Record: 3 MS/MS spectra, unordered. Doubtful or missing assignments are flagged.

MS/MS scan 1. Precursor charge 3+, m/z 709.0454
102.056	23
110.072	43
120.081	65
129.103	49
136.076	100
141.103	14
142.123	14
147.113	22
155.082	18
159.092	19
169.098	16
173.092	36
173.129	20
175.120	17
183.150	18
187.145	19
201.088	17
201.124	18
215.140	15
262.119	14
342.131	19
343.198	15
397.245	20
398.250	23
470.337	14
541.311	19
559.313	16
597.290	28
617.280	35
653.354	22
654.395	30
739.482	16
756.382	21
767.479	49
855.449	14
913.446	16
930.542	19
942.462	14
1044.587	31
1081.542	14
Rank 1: (+57.02)-VRVELLYNPAFC(+57.02)SLATSK 0.25 or VRVE(+57.02)LLYNPAFC(+57.02)SLATSK 0.10
The peaks do not settle the modification site.
Ion assignments under the best match: 102.056 is imm(E), 120.081 is imm(F), 129.103 is a1, 136.076 is imm(Y), 141.103 is internal PA-CO, 147.113 is y1, 155.082 is internal AT-H2O, 169.098 is internal PA, 173.092 is internal AT, 173.129 is internal SL-CO, 201.124 is internal SL, 541.311 is b4, 654.395 is b5, 739.482 is a6, 767.479 is b6, 913.446 is y8, 930.542 is b7, 1044.587 is b8, 1081.542 is y10

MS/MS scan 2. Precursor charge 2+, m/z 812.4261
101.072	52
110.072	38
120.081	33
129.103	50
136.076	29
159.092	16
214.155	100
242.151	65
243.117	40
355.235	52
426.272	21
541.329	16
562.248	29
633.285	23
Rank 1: (+57.02)-ALLAYAFALAGDQDK 0.40
Ion assignments: 101.072 is a1, 120.081 is imm(F), 129.103 is y1-H2O, 136.076 is imm(Y), 214.155 is a2, 242.151 is b2, 355.235 is b3, 426.272 is b4, 562.248 is y5, 633.285 is y6

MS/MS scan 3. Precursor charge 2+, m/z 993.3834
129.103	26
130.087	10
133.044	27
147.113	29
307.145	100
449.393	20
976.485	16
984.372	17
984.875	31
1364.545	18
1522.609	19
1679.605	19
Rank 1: ESSC(+57.02)GTGYELTENNDC(+57.02)K, carrying a sodium ion in place of a proton (+21.982 Da) at an undetermined site 0.40
Ion assignments: 129.103 is y1-H2O, 130.087 is y1-NH3, 133.044 is imm(C(cam)), 147.113 is y1, 307.145 is y2, 984.372 is p-H2O++, 984.875 is p-NH3++, 1364.545 is y11, 1522.609 is y13, 1679.605 is b15

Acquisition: The sample was prepared from Equus caballus. Enzymatic digestion was performed using trypsin. Acquired on Q Exactive.